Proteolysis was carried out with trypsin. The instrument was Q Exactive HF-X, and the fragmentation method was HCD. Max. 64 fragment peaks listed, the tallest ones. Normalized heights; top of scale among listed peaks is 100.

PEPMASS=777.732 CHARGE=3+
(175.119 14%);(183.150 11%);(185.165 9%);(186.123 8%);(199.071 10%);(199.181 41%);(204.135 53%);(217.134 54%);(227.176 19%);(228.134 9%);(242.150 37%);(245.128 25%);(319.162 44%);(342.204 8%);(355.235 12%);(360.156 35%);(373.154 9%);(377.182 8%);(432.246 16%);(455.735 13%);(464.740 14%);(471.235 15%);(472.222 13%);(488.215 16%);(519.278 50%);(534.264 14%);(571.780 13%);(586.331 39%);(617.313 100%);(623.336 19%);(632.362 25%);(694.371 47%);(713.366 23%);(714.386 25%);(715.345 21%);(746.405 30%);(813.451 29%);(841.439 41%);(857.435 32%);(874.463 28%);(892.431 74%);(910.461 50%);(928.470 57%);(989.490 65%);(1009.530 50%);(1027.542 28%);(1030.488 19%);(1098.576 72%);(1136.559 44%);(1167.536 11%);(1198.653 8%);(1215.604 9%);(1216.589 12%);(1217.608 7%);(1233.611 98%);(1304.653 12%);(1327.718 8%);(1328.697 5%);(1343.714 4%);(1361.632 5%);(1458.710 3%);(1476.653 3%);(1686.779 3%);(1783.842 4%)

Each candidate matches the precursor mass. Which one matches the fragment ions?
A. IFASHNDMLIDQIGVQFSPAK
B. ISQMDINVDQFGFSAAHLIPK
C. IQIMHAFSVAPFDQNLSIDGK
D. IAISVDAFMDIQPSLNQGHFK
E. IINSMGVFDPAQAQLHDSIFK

Candidate C, IQIMHAFSVAPFDQNLSIDGK. Match counts for b and y ions: 1 for A, 0 for B, 21 for C, 2 for D and 2 for E.

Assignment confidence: 0.99
Peak annotations:
- y11^2, 617.313
- y11, 1233.611
- b10, 1098.576
- y9, 989.490
- b8, 928.470
- int. PF-CO, 217.134
- y2, 204.135
- b8-H2O, 910.461
- y5, 519.278
- b9-H2O, 1009.530
- b6, 694.371
- y10, 1136.559
- y3, 319.162
- b7, 841.439
- b2, 242.150
- int. PFD, 360.156
- y8-NH3, 857.435
- y7, 746.405
- y8, 874.463
- b9, 1027.542
- y6, 632.362
- int. PF, 245.128
- int. PFDQNL, 715.345
- b5, 623.336
- int. PFDQ, 488.215
- y4, 432.246
- b8^2, 464.740
- b8-H2O^2, 455.735
- y12, 1304.653
- y11-NH3, 1216.589
- b3, 355.235
- int. NL, 228.134
- y11-H2O, 1215.604
- y2-H2O, 186.123